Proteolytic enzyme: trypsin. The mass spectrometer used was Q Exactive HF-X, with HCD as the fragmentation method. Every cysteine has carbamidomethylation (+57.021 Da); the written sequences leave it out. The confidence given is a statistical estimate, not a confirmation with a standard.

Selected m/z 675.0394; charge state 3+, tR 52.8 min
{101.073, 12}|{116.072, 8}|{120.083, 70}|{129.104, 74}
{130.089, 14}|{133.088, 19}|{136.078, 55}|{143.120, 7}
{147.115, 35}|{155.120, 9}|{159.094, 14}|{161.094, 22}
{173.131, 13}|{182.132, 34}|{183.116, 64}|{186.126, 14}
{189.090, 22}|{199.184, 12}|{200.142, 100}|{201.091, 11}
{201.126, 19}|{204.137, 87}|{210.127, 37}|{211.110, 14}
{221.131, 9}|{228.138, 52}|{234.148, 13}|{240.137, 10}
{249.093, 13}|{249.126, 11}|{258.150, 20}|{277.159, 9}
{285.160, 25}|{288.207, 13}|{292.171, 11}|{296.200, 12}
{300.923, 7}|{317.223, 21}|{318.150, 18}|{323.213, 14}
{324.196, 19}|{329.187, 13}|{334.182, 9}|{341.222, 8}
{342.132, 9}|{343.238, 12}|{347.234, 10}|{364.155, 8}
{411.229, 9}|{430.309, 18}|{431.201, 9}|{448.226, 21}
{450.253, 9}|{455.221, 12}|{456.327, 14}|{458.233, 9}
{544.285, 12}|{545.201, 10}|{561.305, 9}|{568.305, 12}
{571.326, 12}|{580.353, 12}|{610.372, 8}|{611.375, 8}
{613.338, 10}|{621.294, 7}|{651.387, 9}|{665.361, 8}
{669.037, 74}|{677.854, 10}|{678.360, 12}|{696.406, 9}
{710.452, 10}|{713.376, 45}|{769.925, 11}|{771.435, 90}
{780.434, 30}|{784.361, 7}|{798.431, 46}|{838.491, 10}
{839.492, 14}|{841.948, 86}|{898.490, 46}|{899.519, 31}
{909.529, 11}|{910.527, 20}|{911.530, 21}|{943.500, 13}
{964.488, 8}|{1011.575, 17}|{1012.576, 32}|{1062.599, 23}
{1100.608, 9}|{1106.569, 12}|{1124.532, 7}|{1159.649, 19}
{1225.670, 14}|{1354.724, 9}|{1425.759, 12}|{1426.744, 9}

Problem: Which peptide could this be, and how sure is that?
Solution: {"QVISGIAEYYKPEDLIGK": 0.99}

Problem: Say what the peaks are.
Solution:
- a2, 200.142
- y7, 771.435
- y2, 204.137
- y15++, 841.948
- p-H2O+++, 669.037
- y1-H2O, 129.104
- int(IS-H2O), 183.116
- imm(Y), 136.078
- b2, 228.138
- y16++, 898.490
- y12++, 713.376
- b2-H2O, 210.127
- y1, 147.115
- b8-H2O, 780.434
- y9, 1062.599
- y3, 317.223
- int(ISG), 258.150
- b3-NH3, 324.196
- int(IS), 201.126
- y4, 430.309
- y10, 1225.670
- y2-H2O, 186.126
- b3-H2O, 323.213
- y1-NH3, 130.089
- b2-NH3, 211.110
- b9-H2O, 943.500
- int(SGIA), 329.187
- int(IS-CO), 173.131
- int(PEDLI), 568.305
- b6-H2O, 580.353
- int(PEDL), 455.221
- a1, 101.073
- y12, 1425.759
- b10-H2O, 1106.569
- y11++ isotope, 678.360
- int(YK), 292.171
- y13++, 769.925
- int(AE), 201.091
- y10++, 613.338
- y11++, 677.854
- int(ISG-H2O), 240.137
- int(PED), 342.132
- b7-H2O, 651.387
- b4-NH3, 411.229
- b3, 341.222
- int(AEY), 364.155

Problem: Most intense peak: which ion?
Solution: m/z 200.142 is labelled a2, which refers to the first 2 residues (QV), charge 1+, minus CO.

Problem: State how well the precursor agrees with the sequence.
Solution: That is an error of +14.3 ppm, since the calculated m/z is 675.0297.

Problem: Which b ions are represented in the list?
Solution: b2 and b3.